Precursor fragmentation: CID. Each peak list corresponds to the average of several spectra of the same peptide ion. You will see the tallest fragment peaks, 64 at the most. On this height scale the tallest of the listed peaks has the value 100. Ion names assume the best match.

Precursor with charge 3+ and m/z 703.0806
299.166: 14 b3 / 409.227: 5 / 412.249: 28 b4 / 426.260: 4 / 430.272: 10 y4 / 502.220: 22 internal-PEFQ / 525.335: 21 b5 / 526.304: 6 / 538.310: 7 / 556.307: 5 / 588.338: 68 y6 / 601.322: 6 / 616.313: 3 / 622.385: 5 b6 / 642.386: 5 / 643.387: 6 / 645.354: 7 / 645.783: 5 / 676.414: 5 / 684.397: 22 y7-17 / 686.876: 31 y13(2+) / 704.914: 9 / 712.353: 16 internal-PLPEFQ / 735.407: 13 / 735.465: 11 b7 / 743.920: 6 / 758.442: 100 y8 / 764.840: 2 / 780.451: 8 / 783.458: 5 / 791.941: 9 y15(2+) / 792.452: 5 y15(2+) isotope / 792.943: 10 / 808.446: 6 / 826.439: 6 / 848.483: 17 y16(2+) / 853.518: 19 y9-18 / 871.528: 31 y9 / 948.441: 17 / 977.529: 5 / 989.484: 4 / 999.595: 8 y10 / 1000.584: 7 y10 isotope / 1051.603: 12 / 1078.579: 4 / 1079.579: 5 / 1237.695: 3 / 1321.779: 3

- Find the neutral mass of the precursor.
  2106.220 Da [(m/z − 1.00728) × 3].

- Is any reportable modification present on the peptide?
  None to report.

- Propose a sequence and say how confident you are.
  AVQILPLPEFQIGLGTIAAR, high, 99%

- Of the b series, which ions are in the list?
  b3, b4, b5, b6 and b7.

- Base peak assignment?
  Identity of m/z 758.442: y8 - the last 8 residues (GLGTIAAR), charge 1+.

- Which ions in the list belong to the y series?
  y4, y6, y8, y9, y10, y13, y15 and y16.

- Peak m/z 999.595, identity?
  The peak at m/z 999.595 is the ion y10, which here means the last 10 residues (QIGLGTIAAR), charge 1+.